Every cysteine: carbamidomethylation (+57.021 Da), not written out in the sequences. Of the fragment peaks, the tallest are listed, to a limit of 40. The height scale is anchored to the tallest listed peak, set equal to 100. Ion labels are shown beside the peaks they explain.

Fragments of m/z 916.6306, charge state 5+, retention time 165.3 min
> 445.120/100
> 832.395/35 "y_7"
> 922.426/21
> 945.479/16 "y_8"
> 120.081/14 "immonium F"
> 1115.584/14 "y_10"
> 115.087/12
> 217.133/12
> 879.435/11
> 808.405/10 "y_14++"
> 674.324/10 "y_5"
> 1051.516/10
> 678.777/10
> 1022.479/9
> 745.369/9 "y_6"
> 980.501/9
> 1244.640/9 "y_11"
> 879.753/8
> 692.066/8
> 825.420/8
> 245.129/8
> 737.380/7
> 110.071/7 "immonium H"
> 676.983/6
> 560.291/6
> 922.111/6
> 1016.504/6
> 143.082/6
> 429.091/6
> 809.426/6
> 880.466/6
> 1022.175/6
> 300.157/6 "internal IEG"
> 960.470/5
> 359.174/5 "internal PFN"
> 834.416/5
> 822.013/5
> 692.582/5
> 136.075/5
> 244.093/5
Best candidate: RAAPFNNWM(ox)ESAMEDLQDMFIVHTIEEIEGLISAHDQFK
P(correct): 0.35
Close rivals: RAAPFNNWMESAM(ox)EDLQDMFIVHTIEEIEGLISAHDQFK (prob. 0.15); RAAPFNNWMESAMEDLQDM(ox)FIVHTIEEIEGLISAHDQFK (prob. 0.10)
Too few site-determining ions to place the modification firmly.
Neutral mass: 4578.117 Da

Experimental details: Biological source: Homo sapiens. Tissue solubilised in urea/thiourea/CHAPS buffer, filter-aided reduction, alkylation and trypsin digestion; nanoLC C18 (50 cm) 240 min gradient on Orbitrap Elite, positive ESI, top-10 HCD, label-free. Sample conditions: material: umbilical artery; treatment: native (not decellularized). enzyme=trypsin. These are HCD spectra.